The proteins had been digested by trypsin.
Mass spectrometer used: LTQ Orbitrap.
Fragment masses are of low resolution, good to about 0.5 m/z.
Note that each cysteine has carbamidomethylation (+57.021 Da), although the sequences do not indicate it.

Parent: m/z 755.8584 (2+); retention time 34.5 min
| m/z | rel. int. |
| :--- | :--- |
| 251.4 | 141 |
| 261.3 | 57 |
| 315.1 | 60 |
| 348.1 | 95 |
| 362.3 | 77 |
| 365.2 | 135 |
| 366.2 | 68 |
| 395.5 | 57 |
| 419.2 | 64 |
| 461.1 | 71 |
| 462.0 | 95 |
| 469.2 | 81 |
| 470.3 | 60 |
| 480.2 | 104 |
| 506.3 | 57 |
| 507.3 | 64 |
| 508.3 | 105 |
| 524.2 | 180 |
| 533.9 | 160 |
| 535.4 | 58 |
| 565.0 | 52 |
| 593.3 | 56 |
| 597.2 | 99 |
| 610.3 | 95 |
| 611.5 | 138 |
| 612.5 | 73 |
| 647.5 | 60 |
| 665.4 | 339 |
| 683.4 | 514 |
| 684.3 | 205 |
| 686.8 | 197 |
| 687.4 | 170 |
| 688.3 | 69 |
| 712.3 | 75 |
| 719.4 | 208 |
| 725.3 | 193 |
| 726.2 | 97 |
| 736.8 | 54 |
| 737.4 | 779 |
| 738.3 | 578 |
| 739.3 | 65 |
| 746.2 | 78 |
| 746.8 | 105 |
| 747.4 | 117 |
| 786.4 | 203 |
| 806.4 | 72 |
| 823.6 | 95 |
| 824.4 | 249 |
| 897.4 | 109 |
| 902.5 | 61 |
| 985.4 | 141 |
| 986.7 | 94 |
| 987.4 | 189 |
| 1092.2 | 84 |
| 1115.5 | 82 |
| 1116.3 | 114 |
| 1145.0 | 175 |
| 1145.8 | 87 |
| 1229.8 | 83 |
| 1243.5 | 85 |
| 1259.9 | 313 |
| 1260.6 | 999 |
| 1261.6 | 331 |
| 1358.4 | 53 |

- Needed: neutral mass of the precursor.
  1509.702 Da, found by subtracting 1.00728 from the m/z and multiplying the difference by 2.

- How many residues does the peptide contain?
  The peptide has 12 residues.

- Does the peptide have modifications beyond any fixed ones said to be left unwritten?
  Yes. To report: a heavy SILAC label on K12.

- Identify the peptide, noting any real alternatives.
  1. HIDCAQVYQNEK[Label:13C(6)]	99%

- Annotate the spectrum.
  1260.6 [y10], 1261.6 [y10 isotope], 824.4 [b7], 786.4 [y6], 725.3 [b6], 987.4 [b8], 524.2 [y4], 687.4 [y5 or y11^2+], 985.4 [y8], 897.4 [y7-NH3], 746.8 [parent-H2O^2+], 508.3 [b4-H2O], 597.2 [b5], 726.2 [b6 isotope], 348.1 [b3-H2O], 1243.5 [y10-NH3], 1115.5 [b9], 806.4 [b7-H2O], 366.2 [b3], 507.3 [y4-NH3], 506.3 [y4-H2O]

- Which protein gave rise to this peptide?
  Aldo-keto reductase family 1 member B1 (Akr1b1, P45376), residues 42 to 53.